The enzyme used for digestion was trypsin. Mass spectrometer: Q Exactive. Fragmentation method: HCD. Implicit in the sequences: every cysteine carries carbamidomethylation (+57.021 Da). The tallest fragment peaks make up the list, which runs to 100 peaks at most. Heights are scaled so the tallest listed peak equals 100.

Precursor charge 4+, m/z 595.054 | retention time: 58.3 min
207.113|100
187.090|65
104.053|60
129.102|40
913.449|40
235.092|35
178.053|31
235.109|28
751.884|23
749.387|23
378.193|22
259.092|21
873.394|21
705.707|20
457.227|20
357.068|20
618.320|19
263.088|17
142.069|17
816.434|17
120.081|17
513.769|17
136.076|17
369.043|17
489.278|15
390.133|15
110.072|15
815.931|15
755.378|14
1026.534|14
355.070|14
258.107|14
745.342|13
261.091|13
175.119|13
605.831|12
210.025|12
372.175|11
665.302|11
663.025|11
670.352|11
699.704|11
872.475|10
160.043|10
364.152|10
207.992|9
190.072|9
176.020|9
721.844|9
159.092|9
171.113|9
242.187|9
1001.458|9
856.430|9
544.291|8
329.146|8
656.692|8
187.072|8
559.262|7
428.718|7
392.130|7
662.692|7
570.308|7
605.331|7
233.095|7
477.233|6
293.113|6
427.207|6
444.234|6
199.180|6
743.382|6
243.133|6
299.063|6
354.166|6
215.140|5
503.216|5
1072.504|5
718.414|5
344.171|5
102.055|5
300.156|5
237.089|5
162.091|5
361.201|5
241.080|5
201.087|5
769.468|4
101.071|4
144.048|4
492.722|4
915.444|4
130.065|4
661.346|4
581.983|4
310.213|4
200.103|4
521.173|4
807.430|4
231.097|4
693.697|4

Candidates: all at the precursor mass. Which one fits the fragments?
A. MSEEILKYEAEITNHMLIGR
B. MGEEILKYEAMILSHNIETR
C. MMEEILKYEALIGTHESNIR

C, peptide MMEEILKYEALIGTHESNIR. b and y ions matched: 2 for A, 4 for B and 25 for C.

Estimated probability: 99%
Matched peaks:
104.053: immonium M
913.449: y8
235.092: a2
751.884: y13²⁺
749.387: y19³⁺
378.193: y6²⁺
705.707: y18³⁺
457.227: y8²⁺
618.320: y5
263.088: b2
816.434: y14²⁺+i
513.769: y9²⁺
136.076: immonium Y
489.278: y4
390.133: int. MEE
110.072: immonium H
815.931: y14²⁺
755.378: y6
1026.534: y9
175.119: y1
605.831: y11²⁺
372.175: int. EEI
663.025: y17³⁺+i
670.352: y12²⁺
872.475: y15²⁺
364.152: int. YEA
856.430: y7
544.291: y14³⁺
428.718: y7²⁺
392.130: b3
662.692: y17³⁺
570.308: y10²⁺
477.233: int. YEAL
354.166: int. EEI-H2O
503.216: int. MEEI
102.055: immonium E
661.346: y12-H2O²⁺
581.983: y15³⁺
521.173: b4